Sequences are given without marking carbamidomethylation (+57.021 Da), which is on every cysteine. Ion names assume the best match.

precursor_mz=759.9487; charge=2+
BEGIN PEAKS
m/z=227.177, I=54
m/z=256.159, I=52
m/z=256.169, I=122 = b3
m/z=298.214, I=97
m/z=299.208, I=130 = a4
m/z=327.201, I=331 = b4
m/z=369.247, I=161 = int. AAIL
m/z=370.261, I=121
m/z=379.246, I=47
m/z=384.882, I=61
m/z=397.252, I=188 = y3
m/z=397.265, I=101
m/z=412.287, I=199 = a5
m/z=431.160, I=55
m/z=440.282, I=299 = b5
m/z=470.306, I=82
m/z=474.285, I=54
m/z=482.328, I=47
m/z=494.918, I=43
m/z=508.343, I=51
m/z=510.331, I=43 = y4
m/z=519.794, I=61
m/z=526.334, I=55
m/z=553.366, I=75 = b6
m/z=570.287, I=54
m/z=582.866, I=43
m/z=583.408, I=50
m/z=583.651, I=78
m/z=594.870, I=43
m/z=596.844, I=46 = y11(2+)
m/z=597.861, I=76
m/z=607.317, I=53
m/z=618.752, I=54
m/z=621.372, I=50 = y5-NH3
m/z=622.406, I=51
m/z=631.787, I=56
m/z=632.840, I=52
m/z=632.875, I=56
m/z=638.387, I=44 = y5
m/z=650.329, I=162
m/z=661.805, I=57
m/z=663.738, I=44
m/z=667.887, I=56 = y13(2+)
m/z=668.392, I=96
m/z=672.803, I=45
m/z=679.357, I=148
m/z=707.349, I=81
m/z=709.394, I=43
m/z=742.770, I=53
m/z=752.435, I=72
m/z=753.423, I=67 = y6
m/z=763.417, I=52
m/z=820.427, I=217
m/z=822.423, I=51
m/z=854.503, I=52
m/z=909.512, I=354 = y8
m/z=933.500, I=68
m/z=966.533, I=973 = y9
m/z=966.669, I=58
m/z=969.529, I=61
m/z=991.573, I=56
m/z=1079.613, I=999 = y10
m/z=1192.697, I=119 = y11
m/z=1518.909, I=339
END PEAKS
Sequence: LAAAILGGVDQIHIK
Confidence: 99%
Mods: none
Molecular formula: C69H119N19O19
Monoisotopic mass: 1517.8930 Da
Intensity explained: 56%
Backbone bonds with an ion: 10 of 14
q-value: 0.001
Observed mass: 1517.883 Da

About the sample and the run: Sample source (organism): Bos taurus. Sample conditions: strain: Holstein (donor dams); material: pooled embryos; setting: developed in vivo; time: blastocyst. The peptides come from proteins digested with trypsin. Spectra were acquired on timsTOF Pro.